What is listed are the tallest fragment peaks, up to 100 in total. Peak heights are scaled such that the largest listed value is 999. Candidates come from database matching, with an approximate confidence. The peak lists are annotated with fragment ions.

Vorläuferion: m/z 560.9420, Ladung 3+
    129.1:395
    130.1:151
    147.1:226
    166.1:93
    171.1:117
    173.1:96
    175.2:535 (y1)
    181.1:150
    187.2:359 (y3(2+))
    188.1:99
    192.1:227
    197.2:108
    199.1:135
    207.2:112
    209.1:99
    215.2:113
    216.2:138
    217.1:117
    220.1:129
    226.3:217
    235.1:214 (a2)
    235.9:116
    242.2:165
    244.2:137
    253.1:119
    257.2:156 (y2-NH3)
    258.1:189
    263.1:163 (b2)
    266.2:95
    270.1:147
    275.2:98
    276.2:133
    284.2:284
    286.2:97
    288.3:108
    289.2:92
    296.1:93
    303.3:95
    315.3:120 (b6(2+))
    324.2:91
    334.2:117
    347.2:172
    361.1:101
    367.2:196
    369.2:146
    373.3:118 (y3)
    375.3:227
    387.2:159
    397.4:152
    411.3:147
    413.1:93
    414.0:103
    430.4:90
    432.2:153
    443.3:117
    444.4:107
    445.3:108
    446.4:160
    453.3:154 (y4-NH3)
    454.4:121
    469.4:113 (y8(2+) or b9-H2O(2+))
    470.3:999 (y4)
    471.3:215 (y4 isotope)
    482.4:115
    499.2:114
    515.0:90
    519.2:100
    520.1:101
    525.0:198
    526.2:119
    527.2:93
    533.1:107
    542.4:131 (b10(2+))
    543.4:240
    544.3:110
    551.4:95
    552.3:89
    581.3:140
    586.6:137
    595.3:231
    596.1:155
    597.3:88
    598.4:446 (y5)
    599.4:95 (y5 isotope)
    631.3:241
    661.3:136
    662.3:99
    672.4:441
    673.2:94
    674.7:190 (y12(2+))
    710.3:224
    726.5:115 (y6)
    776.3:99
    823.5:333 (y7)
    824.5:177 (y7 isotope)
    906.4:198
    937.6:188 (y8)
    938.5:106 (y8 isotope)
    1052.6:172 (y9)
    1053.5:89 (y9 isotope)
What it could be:
1) M(+15.99)DASAHDNPKQPVVR (confidence 99%)
Elemental formula: C69H113N23O24S | Calculated monoisotopic mass: 1679.8050 Da | Mass error: -0.5 ppm | Source protein: WD repeat-containing protein 47 (Wdr47, Q8CGF6) | Organism: Mus musculus | Observed mass: 1679.804 Da | Order not shown by the fragments: M1-D2, S4-H6

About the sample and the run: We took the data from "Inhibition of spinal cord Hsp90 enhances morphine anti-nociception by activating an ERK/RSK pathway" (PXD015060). Species sampled: Mus musculus. Conditions of this sample: material: spinal cord lysate; extract: SDS-PAGE gel slice, in-gel trypsin digest. Mass spectrometer: Orbitrap Fusion Lumos. Expect fragment mass errors of up to 0.5 m/z.